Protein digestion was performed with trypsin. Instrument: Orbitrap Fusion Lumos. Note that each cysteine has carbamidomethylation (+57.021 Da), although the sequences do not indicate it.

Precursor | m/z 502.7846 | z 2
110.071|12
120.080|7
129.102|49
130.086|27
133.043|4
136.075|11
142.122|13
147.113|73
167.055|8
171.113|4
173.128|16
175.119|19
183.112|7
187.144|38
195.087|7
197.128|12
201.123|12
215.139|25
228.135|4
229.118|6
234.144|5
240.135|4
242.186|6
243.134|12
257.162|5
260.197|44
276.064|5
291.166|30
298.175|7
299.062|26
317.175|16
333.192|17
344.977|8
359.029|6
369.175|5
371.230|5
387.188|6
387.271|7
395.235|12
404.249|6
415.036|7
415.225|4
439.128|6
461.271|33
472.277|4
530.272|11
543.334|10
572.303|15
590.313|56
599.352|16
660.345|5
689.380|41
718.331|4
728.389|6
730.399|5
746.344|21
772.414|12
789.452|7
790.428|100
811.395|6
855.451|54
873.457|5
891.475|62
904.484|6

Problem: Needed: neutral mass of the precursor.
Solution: 1003.555 Da, obtained as 2 × (m/z − 1.00728).

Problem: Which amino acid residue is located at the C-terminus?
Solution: Lysine, K.

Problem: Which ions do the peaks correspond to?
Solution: {"147.113": "y1", "234.144": "y2", "291.166": "y3", "404.249": "y4", "461.271": "y5", "590.313": "y6", "689.380": "y7", "790.428": "y8", "891.475": "y9", "215.139": "b2", "129.102": "y1-H2O", "130.086": "y1-NH3", "572.303": "y6-H2O", "772.414": "y8-H2O", "873.457": "y9-H2O", "197.128": "b2-H2O", "298.175": "b3-H2O", "187.144": "a2", "171.113": "int. GI", "173.128": "int. TV-CO", "183.112": "int. TV-H2O", "201.123": "int. TV", "228.135": "int. GIG", "229.118": "int. VE", "387.188": "int. TVEG"}

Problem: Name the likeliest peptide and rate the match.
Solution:
#1 ITTVEGIGSK (confidence 0.99)

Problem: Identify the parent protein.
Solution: FAD-binding PCMH-type domain-containing protein (g.35130, A0A1B6GZG4, Cuerna arida), residues 121 to 130; the same sequence is also encoded elsewhere (other genes: 1).